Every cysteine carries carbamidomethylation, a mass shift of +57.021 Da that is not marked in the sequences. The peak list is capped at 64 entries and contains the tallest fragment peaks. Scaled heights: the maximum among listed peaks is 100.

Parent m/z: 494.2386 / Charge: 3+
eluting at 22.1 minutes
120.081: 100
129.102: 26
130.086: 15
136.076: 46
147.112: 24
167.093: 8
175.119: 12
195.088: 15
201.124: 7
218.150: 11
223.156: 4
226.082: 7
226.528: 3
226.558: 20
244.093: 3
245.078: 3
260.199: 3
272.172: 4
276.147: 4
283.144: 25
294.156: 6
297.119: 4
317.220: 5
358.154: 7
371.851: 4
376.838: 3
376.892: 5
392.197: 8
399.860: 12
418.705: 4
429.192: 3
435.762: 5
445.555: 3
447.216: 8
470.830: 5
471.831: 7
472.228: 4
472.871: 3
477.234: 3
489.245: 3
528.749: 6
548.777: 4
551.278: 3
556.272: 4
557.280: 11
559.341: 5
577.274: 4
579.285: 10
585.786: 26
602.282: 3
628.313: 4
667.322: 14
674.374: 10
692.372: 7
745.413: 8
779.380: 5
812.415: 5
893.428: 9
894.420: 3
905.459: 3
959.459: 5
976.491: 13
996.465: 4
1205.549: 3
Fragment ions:
m/z 147.11: y1 +K
m/z 392.20: y3 +NM
m/z 905.46: y7
m/z 976.49: y8 +A
m/z 557.28: y9^2 +H
m/z 585.79: y10^2 +G
m/z 667.32: y11^2 +Y
m/z 602.28: b10^2
m/z 129.10: y1-18
m/z 130.09: y1-17
m/z 959.46: y8-17
m/z 577.27: y10-17^2
m/z 283.14: a2
m/z 167.09: int(GH-28)
m/z 195.09: int(GH)
m/z 358.15: int(YGH)
m/z 429.19: int(YGHA)
m/z 120.08: imm. F
m/z 136.08: imm. Y
Top hit: FYGHAERLDNMK (0.99)
Modifications: none | Elemental formula: C65H97N19O19S | Monoisotopic mass: 1479.6929 Da | Mass error: +0.7 ppm | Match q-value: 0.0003 | Observed mass: 1479.694 Da

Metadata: Material from Fomitopsis pinicola was analysed. The proteins were cleaved with trypsin. Instrument | Orbitrap Exploris 480.